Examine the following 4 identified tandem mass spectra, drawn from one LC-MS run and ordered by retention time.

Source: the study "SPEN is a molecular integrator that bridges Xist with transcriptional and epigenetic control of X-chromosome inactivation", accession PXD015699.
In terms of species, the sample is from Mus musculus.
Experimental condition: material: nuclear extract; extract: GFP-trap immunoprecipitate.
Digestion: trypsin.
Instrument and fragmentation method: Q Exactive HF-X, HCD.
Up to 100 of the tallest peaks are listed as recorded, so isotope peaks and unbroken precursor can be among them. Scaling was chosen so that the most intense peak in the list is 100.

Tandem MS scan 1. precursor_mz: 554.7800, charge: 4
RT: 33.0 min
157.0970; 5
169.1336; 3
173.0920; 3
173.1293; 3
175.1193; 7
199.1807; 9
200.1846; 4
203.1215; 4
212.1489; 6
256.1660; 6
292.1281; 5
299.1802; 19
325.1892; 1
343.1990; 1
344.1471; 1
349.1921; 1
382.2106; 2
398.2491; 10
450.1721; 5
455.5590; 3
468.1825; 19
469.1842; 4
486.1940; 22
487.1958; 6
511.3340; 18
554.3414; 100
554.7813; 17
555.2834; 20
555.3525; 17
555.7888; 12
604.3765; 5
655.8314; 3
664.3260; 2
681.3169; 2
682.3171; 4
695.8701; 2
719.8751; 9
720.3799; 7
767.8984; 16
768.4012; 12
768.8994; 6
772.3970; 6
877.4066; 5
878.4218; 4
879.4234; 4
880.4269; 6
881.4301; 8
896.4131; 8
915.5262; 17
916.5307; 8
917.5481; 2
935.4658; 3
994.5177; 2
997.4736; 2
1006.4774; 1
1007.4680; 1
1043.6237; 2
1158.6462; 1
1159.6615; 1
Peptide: HSSSSPVSGTMDKPVDLSTRK
Certainty: probable
Other candidates: n/a
PTMs: none
Calculated mass: 2215.0903 Da
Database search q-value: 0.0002
Protein: E3 SUMO-protein ligase RanBP2 (Ranbp2, Q9ERU9)
Species: Mus musculus
Explained peaks: b5 at 486.1940, b5-H2O at 468.1825, p⁴⁺ at 554.7813, y8 at 915.5262, y14²⁺ at 767.8984, y14²⁺ isotope at 768.4012, y8 isotope at 916.5307, y14²⁺ 2nd isotope at 768.8994, b5 isotope at 487.1958, b6²⁺ at 292.1281, y5 at 604.3765, b7 at 682.3171, b5-H2O isotope at 469.1842, y12²⁺ at 695.8701, y9 at 1043.6237, y10 at 1158.6462

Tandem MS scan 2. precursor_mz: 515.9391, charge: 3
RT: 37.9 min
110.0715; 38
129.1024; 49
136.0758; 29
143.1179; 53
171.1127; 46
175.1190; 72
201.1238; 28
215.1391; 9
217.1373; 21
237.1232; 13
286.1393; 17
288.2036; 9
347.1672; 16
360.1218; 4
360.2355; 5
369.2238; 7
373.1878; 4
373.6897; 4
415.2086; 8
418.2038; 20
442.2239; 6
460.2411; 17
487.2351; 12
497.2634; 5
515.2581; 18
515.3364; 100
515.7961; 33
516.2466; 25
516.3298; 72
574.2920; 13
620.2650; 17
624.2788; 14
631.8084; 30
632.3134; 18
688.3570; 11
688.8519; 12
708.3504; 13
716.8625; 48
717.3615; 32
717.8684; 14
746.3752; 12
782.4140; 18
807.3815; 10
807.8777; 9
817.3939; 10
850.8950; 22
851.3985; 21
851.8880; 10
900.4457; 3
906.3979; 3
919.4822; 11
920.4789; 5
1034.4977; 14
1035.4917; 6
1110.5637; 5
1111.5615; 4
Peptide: LGIDIDHTQSYRK
Certainty: secure
Other candidates: n/a
PTMs: none
Calculated mass: 1544.7947 Da
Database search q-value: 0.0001
Protein: Msx2-interacting protein (Spen, Q62504)
Species: Mus musculus
Explained peaks: a2 at 143.1179, y1-H2O at 129.1024, y12²⁺ at 716.8625, b2 at 171.1127, imm. H at 110.0715, y12²⁺ isotope at 717.3615, y10²⁺ at 631.8084, imm. Y at 136.0758, y6 at 782.4140, y10²⁺ isotope at 632.3134, internal-GID at 286.1393, y7²⁺ at 460.2411, y8 at 1034.4977, y12²⁺ 2nd isotope at 717.8684, y9²⁺ at 574.2920, y12-NH3²⁺ at 708.3504, b7-H2O at 746.3752, y7 at 919.4822, y11²⁺ at 688.3570, y7 isotope at 920.4789, b7-H2O²⁺ at 373.6897

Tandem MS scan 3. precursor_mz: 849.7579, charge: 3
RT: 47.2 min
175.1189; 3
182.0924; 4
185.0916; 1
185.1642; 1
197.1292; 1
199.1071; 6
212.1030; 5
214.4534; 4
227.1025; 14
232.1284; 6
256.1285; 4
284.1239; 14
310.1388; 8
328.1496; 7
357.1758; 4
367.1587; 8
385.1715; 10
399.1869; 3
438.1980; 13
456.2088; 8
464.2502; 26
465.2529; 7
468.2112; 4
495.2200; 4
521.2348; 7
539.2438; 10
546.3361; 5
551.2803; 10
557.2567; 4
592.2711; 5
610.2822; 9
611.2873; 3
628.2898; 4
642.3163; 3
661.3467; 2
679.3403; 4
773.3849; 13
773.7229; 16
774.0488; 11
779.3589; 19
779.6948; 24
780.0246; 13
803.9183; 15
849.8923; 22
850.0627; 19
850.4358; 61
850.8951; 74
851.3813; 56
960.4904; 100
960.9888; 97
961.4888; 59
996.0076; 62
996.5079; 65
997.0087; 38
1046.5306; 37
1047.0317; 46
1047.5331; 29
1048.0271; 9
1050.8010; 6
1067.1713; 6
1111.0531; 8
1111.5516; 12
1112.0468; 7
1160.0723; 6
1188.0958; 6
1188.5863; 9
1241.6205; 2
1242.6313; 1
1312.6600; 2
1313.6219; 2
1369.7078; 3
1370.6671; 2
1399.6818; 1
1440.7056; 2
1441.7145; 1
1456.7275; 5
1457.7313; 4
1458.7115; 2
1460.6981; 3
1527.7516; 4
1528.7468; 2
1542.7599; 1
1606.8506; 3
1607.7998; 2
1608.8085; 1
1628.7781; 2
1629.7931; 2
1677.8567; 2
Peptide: ATGPETAGGGAAGGGGGYRPIIQSPGYK
Certainty: probable
Other candidates: n/a
PTMs: none
Calculated mass: 2546.2514 Da
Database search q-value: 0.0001
Protein: Proline-rich protein 12 (Prr12, E9PYL2)
Species: Mus musculus
Explained peaks: y21²⁺ at 960.4904, y21²⁺ isotope at 960.9888, y22²⁺ isotope at 996.5079, y22²⁺ at 996.0076, y21²⁺ 2nd isotope at 961.4888, y23²⁺ isotope at 1047.0317, y22²⁺ 2nd isotope at 997.0087, y23²⁺ at 1046.5306, y23²⁺ 2nd isotope at 1047.5331, y4 at 464.2502, y25³⁺ isotope at 773.7229, y16²⁺ at 803.9183, internal-GPE at 284.1239, internal-PE at 227.1025, b5-H2O at 438.1980, y25³⁺ at 773.3849, y24²⁺ isotope at 1111.5516, y5 at 551.2803, internal-TGPE at 385.1715, b6-H2O at 539.2438, y23²⁺ 3rd isotope at 1048.0271, b7-H2O at 610.2822, y24²⁺ at 1111.0531, internal-PET-H2O at 310.1388, b5 at 456.2088, internal-PET at 328.1496, y24²⁺ 2nd isotope at 1112.0468, y4 isotope at 465.2529, y26²⁺ at 1188.0958, internal-PE-CO at 199.1071, b3-H2O at 212.1030, internal-TGP at 256.1285, b6 at 557.2567, y6 at 679.3403, b7 at 628.2898, b7-H2O isotope at 611.2873, internal-PETA at 399.1869, y17 at 1677.8567, internal-SP at 185.0916

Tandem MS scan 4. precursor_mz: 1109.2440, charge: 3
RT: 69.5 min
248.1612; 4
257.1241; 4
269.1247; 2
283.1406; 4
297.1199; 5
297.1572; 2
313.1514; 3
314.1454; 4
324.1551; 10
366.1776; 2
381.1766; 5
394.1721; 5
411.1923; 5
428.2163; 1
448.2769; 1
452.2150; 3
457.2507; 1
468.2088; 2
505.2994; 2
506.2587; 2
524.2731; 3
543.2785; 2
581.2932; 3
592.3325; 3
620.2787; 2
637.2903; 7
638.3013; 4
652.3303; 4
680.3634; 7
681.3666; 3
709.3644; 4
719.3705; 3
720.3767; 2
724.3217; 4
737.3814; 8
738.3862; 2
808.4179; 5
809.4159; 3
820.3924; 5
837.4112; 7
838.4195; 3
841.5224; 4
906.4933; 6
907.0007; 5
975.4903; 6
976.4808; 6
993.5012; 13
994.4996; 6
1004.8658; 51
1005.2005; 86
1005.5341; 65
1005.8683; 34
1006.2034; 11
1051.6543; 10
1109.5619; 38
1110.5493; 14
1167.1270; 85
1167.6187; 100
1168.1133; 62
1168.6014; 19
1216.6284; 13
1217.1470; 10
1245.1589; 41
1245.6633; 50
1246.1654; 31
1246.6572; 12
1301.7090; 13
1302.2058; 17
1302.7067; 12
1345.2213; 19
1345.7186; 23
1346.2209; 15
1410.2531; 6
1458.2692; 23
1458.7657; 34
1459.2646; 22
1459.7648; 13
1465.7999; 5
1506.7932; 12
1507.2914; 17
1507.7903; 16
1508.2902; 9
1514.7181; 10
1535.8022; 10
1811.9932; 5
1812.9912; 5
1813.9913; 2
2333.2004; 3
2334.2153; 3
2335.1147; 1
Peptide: GQAGPPESLGVPTAQETSVLRGTALGSATSGSITK
Certainty: probable
Other candidates: n/a
PTMs: none
Calculated mass: 3324.7161 Da
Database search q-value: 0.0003
Protein: Nuclear receptor corepressor 2 (Ncor2, F8VQL9)
Species: Mus musculus
Explained peaks: y24²⁺ isotope at 1167.6187, y24²⁺ at 1167.1270, y24²⁺ 2nd isotope at 1168.1133, y26²⁺ isotope at 1245.6633, y26²⁺ at 1245.1589, y30²⁺ isotope at 1458.7657, y26²⁺ 2nd isotope at 1246.1654, y28²⁺ isotope at 1345.7186, y30²⁺ at 1458.2692, y30²⁺ 2nd isotope at 1459.2646, y28²⁺ at 1345.2213, y27²⁺ isotope at 1302.2058, y31²⁺ isotope at 1507.2914, y31²⁺ 2nd isotope at 1507.7903, y28²⁺ 2nd isotope at 1346.2209, y30²⁺ 3rd isotope at 1459.7648, b11 at 993.5012, y27²⁺ at 1301.7090, y26²⁺ 3rd isotope at 1246.6572, y27²⁺ 2nd isotope at 1302.7067, y31²⁺ at 1506.7932, internal-PPE at 324.1551, y31²⁺ 3rd isotope at 1508.2902, b7 at 637.2903, b9 at 837.4112, b11 isotope at 994.4996, b11-NH3 at 976.4808, b11-H2O at 975.4903, b5 at 411.1923, b9-NH3 at 820.3924, b4-NH3 at 297.1199, internal-GPPE at 381.1766, b5-NH3 at 394.1721, b3 at 257.1241, b4 at 314.1454, y2 at 248.1612, b8 at 724.3217, b9 isotope at 838.4195, a9 at 809.4159, internal-PPESLG at 581.2932, y6 at 592.3325, internal-PPESL at 524.2731, y24 isotope at 2334.2153, y24 at 2333.2004, b7-NH3 at 620.2787, y5 at 505.2994, y4 at 448.2769